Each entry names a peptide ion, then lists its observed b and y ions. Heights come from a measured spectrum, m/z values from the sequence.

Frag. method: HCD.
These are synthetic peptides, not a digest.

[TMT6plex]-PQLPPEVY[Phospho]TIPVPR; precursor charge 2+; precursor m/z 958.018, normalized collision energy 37
175.119	900 <y(1)>
272.172	4099 <y(2)>
327.223	200 <b(1)>
371.240	100 <y(3)>
455.282	10000 <b(2)>
468.293	3401 <y(4)>
568.366	7798 <b(3)>
581.377	500 <y(5)>
625.813	100 <y(10)^2>
665.418	500 <b(4)>
674.339	500 <y(11)^2>
682.425	300 <y(6)>
891.514	900 <b(6)>
925.454	300 <y(7)>
990.582	400 <b(7)>
1024.523	600 <y(8)>
1153.565	200 <y(9)>
1233.612	200 <b(8)>
1250.618	1200 <y(10)>
1334.660	200 <b(9)>
1347.671	3701 <y(11)>
1447.744	300 <b(10)>
1460.755	300 <y(12)>
1643.865	200 <b(12)>

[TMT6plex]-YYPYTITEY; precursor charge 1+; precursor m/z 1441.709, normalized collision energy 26
393.234	2700 <b(1)>
412.171	200 <y(3)>
556.297	10000 <b(2)>
626.303	200 <y(5)>
653.350	600 <b(3)>
816.413	3899 <b(4)>
886.419	3601 <y(7)>
917.461	7202 <b(5)>
1030.545	8901 <b(6)>
1049.483	2900 <y(8)>
1131.592	4299 <b(7)>
1260.635	6201 <b(8)>

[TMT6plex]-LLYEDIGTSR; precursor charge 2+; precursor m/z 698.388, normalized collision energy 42
175.119	3601 <y(1)>
262.151	1000 <y(2)>
343.254	8198 <b(1)>
420.220	900 <y(4)>
456.338	3999 <b(2)>
533.304	10000 <y(5)>
619.402	2300 <b(3)>
748.444	1200 <b(4)>
777.374	400 <y(7)>
863.471	6602 <b(5)>
940.437	1000 <y(8)>
1033.577	700 <b(7)>
1053.521	1899 <y(9)>

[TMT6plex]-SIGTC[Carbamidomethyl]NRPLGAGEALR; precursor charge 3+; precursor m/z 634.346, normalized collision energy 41
175.119	8701 <y(1)>
288.203	300 <y(2)>
317.202	2600 <b(1)>
359.240	2700 <y(3)>
430.286	2100 <b(2)>
487.308	2500 <b(3)>
509.769	2400 <b(7)^2>
545.304	400 <y(5)>
577.325	400 <y(11)^2>
588.355	2300 <b(4)>
616.341	1000 <y(6)>
643.348	1200 <b(10)^2>
657.341	200 <y(12)^2>
673.363	3999 <y(7)>
678.866	500 <b(11)^2>
707.377	2500 <b(12)^2>
736.375	1700 <y(14)^2>
748.386	1100 <b(5)>
771.898	9199 <b(13)^2>
786.447	2500 <y(8)>
792.917	1200 <y(15)^2>
807.417	3501 <b(14)^2>
862.429	1600 <b(6)>
863.959	1500 <b(15)^2>
883.500	10000 <y(9)>

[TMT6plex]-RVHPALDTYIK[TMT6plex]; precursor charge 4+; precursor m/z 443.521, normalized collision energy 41
245.184	100 <y(2)^2>
311.703	1899 <b(3)^2>
360.229	2200 <b(4)^2>
376.276	10000 <y(1)>
386.271	800 <b(1)>
395.748	5098 <b(5)^2>
452.290	1700 <b(6)^2>
485.340	300 <b(2)>
489.360	4600 <y(2)>
509.803	8501 <b(7)^2>
560.327	500 <b(8)^2>
622.399	1700 <b(3)>
652.423	200 <y(3)>
790.489	200 <b(5)>
1018.600	500 <b(7)>

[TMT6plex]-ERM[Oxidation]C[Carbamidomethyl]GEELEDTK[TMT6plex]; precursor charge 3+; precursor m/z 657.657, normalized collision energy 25
477.323	5000 <y(2)>
592.350	2500 <y(3)>
625.789	2500 <b(8)^2>
690.310	2500 <b(9)^2>
747.824	10000 <b(10)^2>

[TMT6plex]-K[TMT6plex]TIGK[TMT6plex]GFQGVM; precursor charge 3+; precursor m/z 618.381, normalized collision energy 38
150.058	8075 <y(1)>
249.127	3077 <y(2)>
294.218	3845 <b(1)^2>
344.742	8460 <b(2)^2>
401.284	5385 <b(3)^2>
429.794	769 <b(4)^2>
587.428	3462 <b(1)>
608.423	2692 <b(5)^2>
636.934	2692 <b(6)^2>
710.468	5000 <b(7)^2>
774.497	9615 <b(8)^2>
801.560	1154 <b(3)>
803.008	10000 <b(9)^2>
858.581	769 <b(4)>
1052.576	3845 <y(8)>
1165.660	769 <y(9)>
1266.708	1539 <y(10)>

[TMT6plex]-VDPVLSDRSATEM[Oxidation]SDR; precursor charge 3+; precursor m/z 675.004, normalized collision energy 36
175.119	5479 <y(1)>
290.146	476 <y(2)>
329.239	1190 <b(1)>
377.178	476 <y(3)>
444.266	10000 <b(2)>
524.213	357 <y(4)>
534.741	1310 <y(9)^2>
541.318	1071 <b(3)>
556.319	952 <b(8)^2>
599.835	238 <b(9)^2>
635.354	357 <b(10)^2>
640.387	2380 <b(4)>
685.878	357 <b(11)^2>
750.399	2380 <b(12)^2>
753.471	1071 <b(5)>
754.304	238 <y(6)>
790.373	3215 <y(14)^2>
823.917	357 <b(13)^2>
840.503	357 <b(6)>
867.432	238 <b(14)^2>
912.373	476 <y(8)>
924.946	1190 <b(15)^2>
955.530	1666 <b(7)>

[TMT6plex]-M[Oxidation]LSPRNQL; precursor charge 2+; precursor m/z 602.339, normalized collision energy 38
132.102	741 <y(1)>
260.160	1111 <y(2)>
374.203	1111 <y(3)>
377.206	4814 <b(1)>
415.741	2222 <b(5)^2>
472.763	1482 <b(6)^2>
490.290	2222 <b(2)>
536.792	1482 <b(7)^2>
577.322	7778 <b(3)>
627.357	10000 <y(5)>
714.389	6665 <y(6)>
827.473	7036 <y(7)>

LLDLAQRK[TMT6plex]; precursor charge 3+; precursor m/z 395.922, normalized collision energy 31
227.175	300 <b(2)>
330.721	100 <y(3)^2>
342.202	200 <b(3)>
366.240	600 <y(4)^2>
376.276	800 <y(1)>
422.782	4399 <y(5)^2>
480.295	10000 <y(6)^2>
536.837	5498 <y(7)^2>

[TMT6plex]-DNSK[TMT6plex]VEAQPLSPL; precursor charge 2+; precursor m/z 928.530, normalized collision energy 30
229.155	3701 <y(2)>
316.187	1600 <y(3)>
345.197	400 <b(1)>
459.240	100 <b(2)>
526.324	1200 <y(5)>
566.324	1300 <b(6)^2>
601.843	1300 <b(7)^2>
665.872	10000 <b(8)^2>
714.398	1801 <b(9)^2>
770.940	5098 <b(10)^2>
814.456	6499 <b(11)^2>
862.983	100 <b(12)^2>
903.530	300 <b(4)>
1002.598	300 <b(5)>
1131.641	400 <b(6)>
1202.678	600 <b(7)>
1330.737	1700 <b(8)>
1540.874	200 <b(10)>
1627.906	200 <b(11)>

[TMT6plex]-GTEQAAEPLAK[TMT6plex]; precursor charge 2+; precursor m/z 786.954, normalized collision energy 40
287.192	2200 <b(1)>
376.276	5098 <y(1)>
388.239	2500 <b(2)>
447.313	5000 <y(2)>
517.282	5000 <b(3)>
560.397	800 <y(3)>
645.341	7100 <b(4)>
657.450	10000 <y(4)>
716.378	6401 <b(5)>
786.492	1000 <y(5)>
787.415	6899 <b(6)>
857.529	1000 <y(6)>
916.457	4500 <b(7)>
928.567	500 <y(7)>
1013.510	700 <b(8)>
1126.594	400 <b(9)>

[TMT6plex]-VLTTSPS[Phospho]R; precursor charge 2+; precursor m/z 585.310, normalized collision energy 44
175.119	7598 <y(1)>
329.239	10000 <b(1)>
442.323	6099 <b(2)>
543.370	4900 <b(3)>
644.418	4500 <b(4)>
731.450	3401 <b(5)>

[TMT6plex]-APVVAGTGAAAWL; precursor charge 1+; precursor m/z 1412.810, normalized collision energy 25
301.207	2000 <b(1)>
318.181	100 <y(2)>
398.260	200 <b(2)>
497.328	1899 <b(3)>
596.397	4099 <b(4)>
667.434	4800 <b(5)>
689.362	100 <y(7)>
724.456	1400 <b(6)>
746.383	300 <y(8)>
817.420	400 <y(9)>
825.503	2600 <b(7)>
882.525	1500 <b(8)>
916.489	300 <y(10)>
953.562	4700 <b(9)>
1024.599	6602 <b(10)>
1095.636	10000 <b(11)>
1112.610	2900 <y(12)>
1281.715	5898 <b(12)>